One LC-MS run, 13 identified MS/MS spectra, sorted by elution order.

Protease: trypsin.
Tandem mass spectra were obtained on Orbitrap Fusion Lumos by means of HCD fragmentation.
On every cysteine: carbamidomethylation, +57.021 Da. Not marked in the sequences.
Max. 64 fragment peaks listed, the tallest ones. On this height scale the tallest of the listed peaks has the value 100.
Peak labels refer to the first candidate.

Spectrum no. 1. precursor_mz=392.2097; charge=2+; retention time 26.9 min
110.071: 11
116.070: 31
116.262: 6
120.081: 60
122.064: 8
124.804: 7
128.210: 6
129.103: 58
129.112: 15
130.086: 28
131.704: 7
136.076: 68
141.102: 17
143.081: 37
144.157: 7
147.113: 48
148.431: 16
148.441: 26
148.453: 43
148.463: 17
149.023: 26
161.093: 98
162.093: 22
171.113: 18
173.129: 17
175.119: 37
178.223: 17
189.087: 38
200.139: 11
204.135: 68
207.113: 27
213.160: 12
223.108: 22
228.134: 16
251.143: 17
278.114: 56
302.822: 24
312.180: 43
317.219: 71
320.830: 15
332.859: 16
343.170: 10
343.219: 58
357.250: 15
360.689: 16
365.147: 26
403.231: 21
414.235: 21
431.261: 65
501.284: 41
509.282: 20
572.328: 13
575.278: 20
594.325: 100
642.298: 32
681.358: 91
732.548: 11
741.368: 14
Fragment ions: 147.11 y1 +K | 204.14 y2 +G | 317.22 y3 +L | 431.26 y4 +N | 594.33 y5 +Y | 681.36 y6 +S | 189.09 b2 +TS | 129.10 y1-H2O | 130.09 y1-NH3 | 414.24 y4-NH3 | 161.09 a2 | 365.15 internal-SYN | 136.08 imm(Y)
Assignment: TSYNLGK at M+1
Posterior probability: 99%

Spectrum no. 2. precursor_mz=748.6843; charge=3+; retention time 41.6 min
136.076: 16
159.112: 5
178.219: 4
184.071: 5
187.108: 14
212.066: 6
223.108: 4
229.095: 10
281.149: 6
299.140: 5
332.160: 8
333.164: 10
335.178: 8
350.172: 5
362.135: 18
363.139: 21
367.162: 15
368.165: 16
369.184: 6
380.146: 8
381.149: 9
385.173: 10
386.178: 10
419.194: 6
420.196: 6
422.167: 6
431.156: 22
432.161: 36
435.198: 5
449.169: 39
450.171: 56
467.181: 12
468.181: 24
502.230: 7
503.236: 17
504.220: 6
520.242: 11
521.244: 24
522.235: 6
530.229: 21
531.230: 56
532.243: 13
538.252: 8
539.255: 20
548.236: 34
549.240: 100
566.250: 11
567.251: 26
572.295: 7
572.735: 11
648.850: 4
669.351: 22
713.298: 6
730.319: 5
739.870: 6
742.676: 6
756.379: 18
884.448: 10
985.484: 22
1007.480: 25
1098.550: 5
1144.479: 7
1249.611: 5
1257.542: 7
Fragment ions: 572.30 y4 | 669.35 y5 +P | 335.18 y5(2+) | 756.38 y6 +S | 884.45 y7 +Q | 985.48 y8 +T | 1098.55 y9 +I | 1007.48 y17(2+) | 229.10 b2 +NN | 1144.48 b10 | 572.74 b10(2+) | 1257.54 b11 +I | 212.07 b2-NH3 | 136.08 imm(Y)
Assignment: NNPCGRGDCLITQSPPYHR at M+2
Posterior probability: 90%

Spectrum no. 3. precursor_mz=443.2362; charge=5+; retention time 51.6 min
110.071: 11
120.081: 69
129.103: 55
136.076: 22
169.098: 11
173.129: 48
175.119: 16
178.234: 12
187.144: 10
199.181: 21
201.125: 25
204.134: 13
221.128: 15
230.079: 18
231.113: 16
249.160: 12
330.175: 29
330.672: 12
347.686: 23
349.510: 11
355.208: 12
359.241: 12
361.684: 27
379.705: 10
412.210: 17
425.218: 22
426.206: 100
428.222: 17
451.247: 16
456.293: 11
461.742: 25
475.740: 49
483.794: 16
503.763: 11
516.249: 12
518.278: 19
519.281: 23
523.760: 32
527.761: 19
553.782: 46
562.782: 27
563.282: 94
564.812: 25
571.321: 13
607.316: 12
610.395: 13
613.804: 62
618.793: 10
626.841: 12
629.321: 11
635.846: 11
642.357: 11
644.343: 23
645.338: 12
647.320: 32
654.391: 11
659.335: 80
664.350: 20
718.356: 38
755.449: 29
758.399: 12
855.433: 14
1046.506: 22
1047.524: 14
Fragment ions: 204.13 y2 +GK | 659.34 y6 | 330.18 y6(2+) | 758.40 y7 +V | 379.71 y7(2+) | 503.76 y9(2+) +FT | 361.68 b6(2+) | 426.21 b7(2+) +E | 475.74 b8(2+) +V | 553.78 b10(2+) +VG | 518.28 b14(3+) | 129.10 y1-H2O | 718.36 b13-H2O(2+) | 110.07 imm(H) | 120.08 imm(F)
Assignment: LREEGHEVVGVFTVPDKDGK at M+1
Posterior probability: 90%

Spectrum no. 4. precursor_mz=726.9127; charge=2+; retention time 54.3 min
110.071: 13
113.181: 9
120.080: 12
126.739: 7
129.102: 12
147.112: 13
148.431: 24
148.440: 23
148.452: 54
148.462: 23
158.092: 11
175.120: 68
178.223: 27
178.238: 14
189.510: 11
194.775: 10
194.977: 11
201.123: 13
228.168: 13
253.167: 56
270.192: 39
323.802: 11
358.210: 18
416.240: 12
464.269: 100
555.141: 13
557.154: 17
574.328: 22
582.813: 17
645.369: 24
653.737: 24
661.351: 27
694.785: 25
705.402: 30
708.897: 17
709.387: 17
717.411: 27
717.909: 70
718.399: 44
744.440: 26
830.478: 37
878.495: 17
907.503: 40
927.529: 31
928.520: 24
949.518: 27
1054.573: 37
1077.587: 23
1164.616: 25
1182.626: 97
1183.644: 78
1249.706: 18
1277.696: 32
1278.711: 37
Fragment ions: 175.12 y1 +R | 574.33 y5 | 645.37 y6 +A | 744.44 y7 +V | 907.50 y8 +Y | 1054.57 y9 +F | 1182.63 y10 +Q | 270.19 b2 +LR | 878.50 b7 | 949.52 b8 +A | 1077.59 b9 +Q | 1164.62 b10 +S | 582.81 b10(2+) | 1277.70 b11 +I | 158.09 y1-NH3 | 358.21 y3-NH3 | 661.35 y11-NH3(2+) | 253.17 b2-NH3 | 1249.71 a11 | 717.41 prec-H2O(2+) | 717.91 prec-NH3(2+) | 201.12 internal-SI | 120.08 imm(F)
Assignment: LRQFYVAAQSIR at M+1
Posterior probability: 99%

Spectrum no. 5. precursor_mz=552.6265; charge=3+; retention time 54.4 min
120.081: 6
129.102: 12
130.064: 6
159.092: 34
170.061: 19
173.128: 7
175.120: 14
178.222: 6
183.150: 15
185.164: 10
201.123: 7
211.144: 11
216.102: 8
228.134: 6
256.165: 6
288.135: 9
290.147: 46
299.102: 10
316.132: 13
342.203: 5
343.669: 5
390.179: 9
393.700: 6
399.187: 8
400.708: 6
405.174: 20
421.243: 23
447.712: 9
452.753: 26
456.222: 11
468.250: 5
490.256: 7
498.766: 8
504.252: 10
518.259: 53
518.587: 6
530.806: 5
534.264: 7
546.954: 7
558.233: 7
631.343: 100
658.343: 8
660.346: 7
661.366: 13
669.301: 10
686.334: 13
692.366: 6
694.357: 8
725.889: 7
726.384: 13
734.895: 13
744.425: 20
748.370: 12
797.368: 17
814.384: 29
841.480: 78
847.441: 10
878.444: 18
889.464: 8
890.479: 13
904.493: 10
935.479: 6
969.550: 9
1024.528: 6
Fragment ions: 175.12 y1 +R | 290.15 y2 +D | 405.17 y3 +D | 518.26 y4 +L | 631.34 y5 +L | 744.43 y6 +L | 841.48 y7 +P | 421.24 y7(2+) | 969.55 y8 +Q | 734.90 y12(2+) | 316.13 b2 +WE | 558.23 b4 +QN | 686.33 b5 +K | 343.67 b5(2+) | 814.38 b6 +Q | 456.22 b7(2+) +P | 1024.53 b8 +L | 661.37 y11-H2O(2+) | 725.89 y12-H2O(2+) | 726.38 y12-NH3(2+) | 669.30 b5-NH3 | 797.37 b6-NH3 | 399.19 b6-NH3(2+) | 447.71 b7-NH3(2+) | 504.25 b8-NH3(2+) | 288.14 a2 | 183.15 internal-PL-CO | 211.14 internal-PL | 342.20 internal-LLD | 159.09 imm(W)
Assignment: WEQNKQPLLLDDR at M+1
Posterior probability: 99%

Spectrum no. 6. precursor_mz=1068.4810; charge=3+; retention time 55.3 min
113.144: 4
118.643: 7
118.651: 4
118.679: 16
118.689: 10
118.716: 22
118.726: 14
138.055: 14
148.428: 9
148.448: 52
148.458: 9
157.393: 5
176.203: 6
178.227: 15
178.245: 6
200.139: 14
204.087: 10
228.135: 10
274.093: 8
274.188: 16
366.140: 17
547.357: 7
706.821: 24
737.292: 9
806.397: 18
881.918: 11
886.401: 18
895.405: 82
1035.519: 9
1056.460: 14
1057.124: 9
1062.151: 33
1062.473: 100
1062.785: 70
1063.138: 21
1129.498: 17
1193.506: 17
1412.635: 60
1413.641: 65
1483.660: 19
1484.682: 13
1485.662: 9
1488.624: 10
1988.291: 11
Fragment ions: 274.19 y2 +VR | 806.40 y7 | 1129.50 y9 +CY | 1412.64 y11 +PW | 706.82 y11(2+) | 1483.66 y12 +A | 228.14 b2 +NL | 1193.51 b9 | 895.41 b15(2+) | 886.40 b15-H2O(2+) | 200.14 a2 | 1062.15 prec-NH3(3+) | 1413.64 y11 13C
Assignment: NLEENYCRNPNGEKAPWCYTTNSEVR at M+2
Posterior probability: 90%

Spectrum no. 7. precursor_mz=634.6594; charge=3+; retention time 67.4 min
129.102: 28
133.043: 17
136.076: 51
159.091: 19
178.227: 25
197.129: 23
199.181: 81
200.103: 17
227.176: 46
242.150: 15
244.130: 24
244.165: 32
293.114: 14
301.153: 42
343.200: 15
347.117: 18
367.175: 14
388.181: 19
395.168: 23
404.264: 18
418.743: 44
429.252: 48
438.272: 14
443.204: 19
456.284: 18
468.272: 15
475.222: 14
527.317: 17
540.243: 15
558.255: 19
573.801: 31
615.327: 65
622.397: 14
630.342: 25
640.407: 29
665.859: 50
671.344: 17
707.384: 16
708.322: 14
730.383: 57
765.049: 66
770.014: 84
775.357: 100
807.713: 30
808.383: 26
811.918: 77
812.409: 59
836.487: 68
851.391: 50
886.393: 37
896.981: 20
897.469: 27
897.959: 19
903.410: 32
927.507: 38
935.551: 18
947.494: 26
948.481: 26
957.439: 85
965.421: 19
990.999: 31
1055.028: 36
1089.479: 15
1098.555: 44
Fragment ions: 244.13 y2 +PQ | 301.15 y3 +G | 429.25 y4 +K | 615.33 y5 +W | 775.36 y6 +C | 388.18 y6(2+) | 903.41 y7 +Q | 1089.48 y9 +DA | 227.18 b2 +IL | 456.28 b4 +TQ | 640.41 b6 +LA | 927.51 b9 +TAD | 886.39 y7-NH3 | 957.44 y8-NH3 | 438.27 b4-H2O | 622.40 b6-H2O | 199.18 a2 | 343.20 internal-LTQ | 133.04 imm(C(cam)) | 159.09 imm(W)
Assignment: ILTQLATADAQCWKGPQ at M+1
Posterior probability: 99%

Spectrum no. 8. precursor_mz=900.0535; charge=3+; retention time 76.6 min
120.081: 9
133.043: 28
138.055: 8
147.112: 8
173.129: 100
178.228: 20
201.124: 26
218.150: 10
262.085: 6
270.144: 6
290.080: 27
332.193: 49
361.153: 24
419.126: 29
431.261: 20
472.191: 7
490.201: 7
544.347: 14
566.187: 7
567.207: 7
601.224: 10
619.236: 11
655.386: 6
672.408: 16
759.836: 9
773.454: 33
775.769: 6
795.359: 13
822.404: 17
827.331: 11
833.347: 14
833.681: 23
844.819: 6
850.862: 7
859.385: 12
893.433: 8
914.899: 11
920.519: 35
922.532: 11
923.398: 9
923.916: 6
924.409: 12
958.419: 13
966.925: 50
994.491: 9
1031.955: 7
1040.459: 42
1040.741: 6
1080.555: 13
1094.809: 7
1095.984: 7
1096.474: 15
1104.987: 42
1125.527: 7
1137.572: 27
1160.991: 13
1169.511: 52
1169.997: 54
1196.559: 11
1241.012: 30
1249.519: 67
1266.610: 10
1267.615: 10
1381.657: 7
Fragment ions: 147.11 y1 +K | 218.15 y2 +A | 332.19 y3 +N | 431.26 y4 +V | 544.35 y5 +L | 672.41 y6 +Q | 773.45 y7 +T | 920.52 y8 +F | 1080.56 y9 +C | 1137.57 y10 +G | 1266.61 y11 +E | 1381.66 y12 +D | 759.84 y13(2+) +D(+21.98) | 795.36 y14(2+) +A | 859.39 y15(2+) +Q | 923.40 y16(2+) +Q | 966.93 y17(2+) +S | 1040.46 y18(2+) +F | 1104.99 y19(2+) +E | 1169.51 y20(2+) +E | 1249.52 y21(2+) +C | 833.35 y21(3+) | 201.12 b2 +SI | 361.15 b3 +C | 490.20 b4 +E | 619.24 b5 +E | 655.39 y6-NH3 | 850.86 y15-NH3(2+) | 914.90 y16-NH3(2+) | 958.42 y17-NH3(2+) | 1031.96 y18-NH3(2+) | 1095.98 y19-H2O(2+) | 1096.47 y19-NH3(2+) | 1160.99 y20-NH3(2+) | 1241.01 y21-NH3(2+) | 472.19 b4-H2O | 601.22 b5-H2O | 173.13 a2 | 262.09 internal-CE-CO | 290.08 internal-CE | 419.13 internal-CEE | 120.08 imm(F) | 133.04 imm(C(cam)) | 833.68 y21(3+) 13C | 1267.62 y11 13C
Assignment: SICEEFSQQADDEGCFTQLVNAK and a sodium ion in place of a proton (+21.982 Da), position not fixed by the fragments
Posterior probability: 90%

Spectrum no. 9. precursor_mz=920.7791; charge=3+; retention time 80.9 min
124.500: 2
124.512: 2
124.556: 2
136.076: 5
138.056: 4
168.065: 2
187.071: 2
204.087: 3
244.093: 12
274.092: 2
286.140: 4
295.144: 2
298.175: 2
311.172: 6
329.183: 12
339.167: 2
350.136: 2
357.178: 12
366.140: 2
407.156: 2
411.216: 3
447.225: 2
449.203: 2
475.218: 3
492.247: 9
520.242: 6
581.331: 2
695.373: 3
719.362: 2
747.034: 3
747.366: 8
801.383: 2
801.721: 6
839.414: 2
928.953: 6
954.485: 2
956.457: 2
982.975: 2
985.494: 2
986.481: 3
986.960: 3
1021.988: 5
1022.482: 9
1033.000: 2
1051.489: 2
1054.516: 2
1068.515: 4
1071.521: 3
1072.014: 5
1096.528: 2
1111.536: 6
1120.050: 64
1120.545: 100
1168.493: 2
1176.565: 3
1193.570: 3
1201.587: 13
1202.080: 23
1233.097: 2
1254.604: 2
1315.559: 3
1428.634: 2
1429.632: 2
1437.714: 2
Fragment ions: 411.22 y3 +TYK | 581.33 y5 +GI | 695.37 y6 +N | 954.49 y8 +CV | 1068.52 y9 +N | 1254.60 y10 +W | 928.95 y15(2+) | 1021.99 y17(2+) +AD | 1071.52 y18(2+) +V | 1120.05 y19(2+) +P | 1201.59 y20(2+) +Y | 187.07 b2 +AD | 244.09 b3 +G | 357.18 b4 +L | 520.24 b5 +Y | 1051.49 y9-NH3 | 1111.54 y19-NH3(2+) | 339.17 b4-H2O | 329.18 a4 | 492.25 a5 | 286.14 internal-DGL | 449.20 internal-DGLY | 136.08 imm(Y) | 1022.48 y17(2+) 13C | 1072.01 y18(2+) 13C | 1120.55 y19(2+) 13C | 1202.08 y20(2+) 13C
Assignment: ADGLYPVADNRNAFWNCVNGITYK at M+2
Posterior probability: 99%

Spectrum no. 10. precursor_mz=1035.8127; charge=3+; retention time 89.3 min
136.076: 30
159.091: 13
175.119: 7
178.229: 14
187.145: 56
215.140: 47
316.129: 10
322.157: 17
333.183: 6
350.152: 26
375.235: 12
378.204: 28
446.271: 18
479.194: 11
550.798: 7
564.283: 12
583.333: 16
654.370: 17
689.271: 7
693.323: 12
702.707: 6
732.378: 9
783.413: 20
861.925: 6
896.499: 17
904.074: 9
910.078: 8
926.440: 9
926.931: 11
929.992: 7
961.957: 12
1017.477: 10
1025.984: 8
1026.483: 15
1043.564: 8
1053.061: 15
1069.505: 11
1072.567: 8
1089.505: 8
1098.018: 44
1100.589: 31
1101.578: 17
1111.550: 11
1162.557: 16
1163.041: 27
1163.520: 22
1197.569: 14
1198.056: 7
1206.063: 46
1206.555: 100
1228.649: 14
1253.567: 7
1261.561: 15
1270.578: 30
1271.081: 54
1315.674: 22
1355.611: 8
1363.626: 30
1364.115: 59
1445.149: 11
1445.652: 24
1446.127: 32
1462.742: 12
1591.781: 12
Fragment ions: 175.12 y1 +R | 375.24 y3 +SL | 446.27 y4 +A | 583.33 y5 +H | 654.37 y6 +A | 783.41 y7 +E | 896.50 y8 +L | 1043.56 y9 +F | 1100.59 y10 +G | 550.80 y10(2+) | 1228.65 y11 +Q | 1315.67 y12 +S | 1462.74 y13 +F | 1591.78 y14 +E | 861.93 y15(2+) +M | 926.44 y16(2+) +E | 961.96 y17(2+) +A | 1025.98 y18(2+) +Q | 1069.51 y19(2+) +S | 1098.02 y20(2+) +G | 1206.06 y22(2+) +SE | 1270.58 y23(2+) +E | 1363.63 y24(2+) +W | 1445.15 y25(2+) +Y | 215.14 b2 +TL | 378.20 b3 +Y | 564.28 b4 +W | 693.32 b5 +E | 1017.48 y18-NH3(2+) | 1089.51 y20-NH3(2+) | 1261.56 y23-H2O(2+) | 1163.52 b10-H2O | 187.15 a2 | 316.13 internal-WE | 322.16 internal-YW-CO | 350.15 internal-YW | 479.19 internal-YWE | 136.08 imm(Y) | 159.09 imm(W) | 1026.48 y18(2+) 13C | 1206.56 y22(2+) 13C | 1271.08 y23(2+) 13C | 1445.65 y25(2+) 13C
Assignment: TLYWESEGSQAEMEFSQGFLEAHASLR at M+2
Posterior probability: 99%

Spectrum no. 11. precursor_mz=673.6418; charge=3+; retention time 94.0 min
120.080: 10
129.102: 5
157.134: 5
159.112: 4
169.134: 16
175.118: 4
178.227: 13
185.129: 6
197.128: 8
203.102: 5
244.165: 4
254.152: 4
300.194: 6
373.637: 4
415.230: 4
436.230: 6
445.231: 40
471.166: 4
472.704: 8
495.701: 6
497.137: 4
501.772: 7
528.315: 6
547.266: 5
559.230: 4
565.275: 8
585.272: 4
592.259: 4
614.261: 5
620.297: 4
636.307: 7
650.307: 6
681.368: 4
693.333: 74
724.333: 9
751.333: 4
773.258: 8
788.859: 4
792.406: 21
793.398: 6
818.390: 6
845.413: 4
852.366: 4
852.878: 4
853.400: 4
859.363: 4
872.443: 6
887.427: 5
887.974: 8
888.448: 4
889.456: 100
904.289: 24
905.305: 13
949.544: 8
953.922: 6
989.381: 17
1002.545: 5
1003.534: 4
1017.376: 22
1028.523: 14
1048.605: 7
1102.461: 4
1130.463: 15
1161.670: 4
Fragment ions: 175.12 y1 +R | 436.23 y3 +NF | 565.28 y4 +E | 636.31 y5 +A | 693.33 y6 +G | 792.41 y7 +V | 889.46 y8 +P | 445.23 y8(2+) | 1002.55 y9 +L | 501.77 y9(2+) | 852.37 y14(2+) | 185.13 b2 +LA | 773.26 b6 | 904.29 b7 +M | 1017.38 b8 +I | 1130.46 b9 +L | 547.27 y4-H2O | 157.13 a2 | 989.38 a8 | 1102.46 a9 | 169.13 internal-PV-CO | 197.13 internal-PV | 254.15 internal-PVG | 120.08 imm(F)
Assignment: LAMQEFMILPVGAENFR, carrying an iron(III) ion in place of three protons (+52.911 Da) at an undetermined site
Posterior probability: 90%

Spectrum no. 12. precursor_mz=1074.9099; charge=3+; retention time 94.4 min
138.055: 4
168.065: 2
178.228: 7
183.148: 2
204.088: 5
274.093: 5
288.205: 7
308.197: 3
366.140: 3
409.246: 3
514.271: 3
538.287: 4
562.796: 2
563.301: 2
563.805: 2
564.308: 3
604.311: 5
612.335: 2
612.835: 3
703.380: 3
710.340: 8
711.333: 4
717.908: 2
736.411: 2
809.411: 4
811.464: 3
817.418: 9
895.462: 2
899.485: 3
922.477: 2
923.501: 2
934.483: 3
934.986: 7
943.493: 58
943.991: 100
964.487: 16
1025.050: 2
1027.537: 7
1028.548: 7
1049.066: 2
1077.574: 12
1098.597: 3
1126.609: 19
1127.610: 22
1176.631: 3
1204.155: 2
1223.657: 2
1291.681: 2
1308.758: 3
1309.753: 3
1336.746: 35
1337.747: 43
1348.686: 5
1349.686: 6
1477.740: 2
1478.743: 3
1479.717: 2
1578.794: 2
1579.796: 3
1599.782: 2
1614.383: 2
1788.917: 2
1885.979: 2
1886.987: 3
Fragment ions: 288.21 y2 +IR | 604.31 y5 +NSD | 703.38 y6 +V | 817.42 y7 +N | 964.49 y8 +F | 1077.57 y9 +L | 1176.63 y10 +V | 1291.68 y11 +D | 1348.69 y12 +G | 1477.74 y13 +E | 1578.79 y14 +T | 1788.92 y16 +PL | 1885.98 y17 +P | 943.49 y17(2+) | 736.41 b6 | 899.49 b7 +Y | 1027.54 b8 +Q | 514.27 b8(2+) | 1126.61 b9 +V | 563.81 b9(2+) | 1223.66 b10 +P | 612.34 b10(2+) | 1336.75 b11 +I | 934.48 y17-H2O(2+) | 934.99 y17-NH3(2+) | 1308.76 a11 | 308.20 internal-PIP | 409.25 internal-PPLT | 538.29 internal-PPLTE | 564.31 b9(2+) 13C | 612.84 b10(2+) 13C | 943.99 y17(2+) 13C | 1028.55 b8 13C | 1127.61 b9 13C | 1309.75 a11 13C | 1337.75 b11 13C | 1349.69 y12 13C | 1478.74 y13 13C | 1579.80 y14 13C | 1886.99 y17 13C
Assignment: LFQHPLYQVPIPPLTEGDVLFNVNSDIR at M+1
Posterior probability: 99%

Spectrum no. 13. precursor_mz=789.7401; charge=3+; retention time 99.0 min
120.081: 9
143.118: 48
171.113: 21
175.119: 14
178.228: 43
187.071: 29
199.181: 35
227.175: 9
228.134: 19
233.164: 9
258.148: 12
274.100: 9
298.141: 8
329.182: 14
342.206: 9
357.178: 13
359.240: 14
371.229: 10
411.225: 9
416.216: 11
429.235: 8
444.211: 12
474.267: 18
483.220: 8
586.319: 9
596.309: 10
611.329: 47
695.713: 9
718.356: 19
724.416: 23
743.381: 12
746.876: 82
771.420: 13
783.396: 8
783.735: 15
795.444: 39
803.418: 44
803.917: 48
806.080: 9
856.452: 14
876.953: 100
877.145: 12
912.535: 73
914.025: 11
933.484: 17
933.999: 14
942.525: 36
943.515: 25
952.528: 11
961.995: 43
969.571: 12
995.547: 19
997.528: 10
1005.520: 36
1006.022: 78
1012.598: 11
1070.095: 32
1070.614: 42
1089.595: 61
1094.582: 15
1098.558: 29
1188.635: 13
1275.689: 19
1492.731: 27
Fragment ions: 175.12 y1 +R | 359.24 y3 +AI | 474.27 y4 +D | 611.33 y5 +H | 724.42 y6 +I | 795.44 y7 +A | 942.53 y8 +F | 1089.60 y9 +F | 1188.64 y10 +V | 1275.69 y11 +S | 718.36 y12(2+) +C | 1492.73 y13 +G | 746.88 y13(2+) | 803.42 y14(2+) +L | 876.95 y15(2+) +F | 933.48 y16(2+) +I | 962.00 y17(2+) +G | 1005.52 y18(2+) +S | 1098.56 y20(2+) +GE | 171.11 b2 +GL | 228.13 b3 +G | 357.18 b4 +E | 444.21 b5 +S | 586.32 y10-NH3(2+) | 483.22 b6-H2O | 596.31 b7-H2O | 743.38 b8-H2O | 856.45 b9-H2O | 143.12 a2 | 329.18 a4 | 416.22 a5 | 783.40 prec-H2O(3+) | 783.74 prec-NH3(3+) | 187.07 internal-GE | 258.15 internal-SGI | 120.08 imm(F) | 803.92 y14(2+) 13C | 1006.02 y18(2+) 13C
Assignment: GLGESGIFLGCSVFFAIHDAIR at M+1
Posterior probability: 99%